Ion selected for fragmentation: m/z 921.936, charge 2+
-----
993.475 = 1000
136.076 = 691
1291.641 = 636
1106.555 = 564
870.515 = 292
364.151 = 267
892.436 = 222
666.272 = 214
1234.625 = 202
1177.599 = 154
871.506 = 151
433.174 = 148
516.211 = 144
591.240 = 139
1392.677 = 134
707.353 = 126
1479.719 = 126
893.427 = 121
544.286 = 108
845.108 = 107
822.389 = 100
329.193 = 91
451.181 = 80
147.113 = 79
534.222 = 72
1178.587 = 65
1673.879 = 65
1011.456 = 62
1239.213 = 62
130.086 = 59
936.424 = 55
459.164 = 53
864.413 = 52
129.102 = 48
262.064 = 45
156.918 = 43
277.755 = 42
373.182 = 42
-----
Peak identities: 329.193 y3, 544.286 y5, 707.353 y6, 892.436 y8, 993.475 y9, 1106.555 y10, 1177.599 y11, 1234.625 y12, 1291.641 y13, 1392.677 y14, 1479.719 y15, 364.151 b3, 451.181 b4, 666.272 b7, 433.174 b4-H2O, 534.222 b5-H2O, 591.240 b6-H2O, 136.076 imm. Y
Match: [Formyl]-TAYSTGGAITNAYTNGPR, 0.80 / T[Formyl]AYSTGGAITNAYTNGPR, 0.05
Too few site-determining ions to place the modification firmly.
Protein match: SusC-like TonB-dependent receptor (Fjoh_0403, A5FMY7)
Residues: 979-996
Species: Flavobacterium johnsoniae
Observed mass: 1841.857 Da

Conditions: The sample is from Flavobacterium johnsoniae. Recorded for this sample: strain: CJ1827 (streptomycin-resistant derivative of ATCC 17061); material: cell lysate; medium: Casitone Yeast Extract (CYE); extract: anti-GFP co-immunoprecipitation after DSSO cross-linking. Cleavage enzyme: trypsin. MS used: Q Exactive Plus. Fragments with a clear isotope pattern were recalculated as singly charged ions.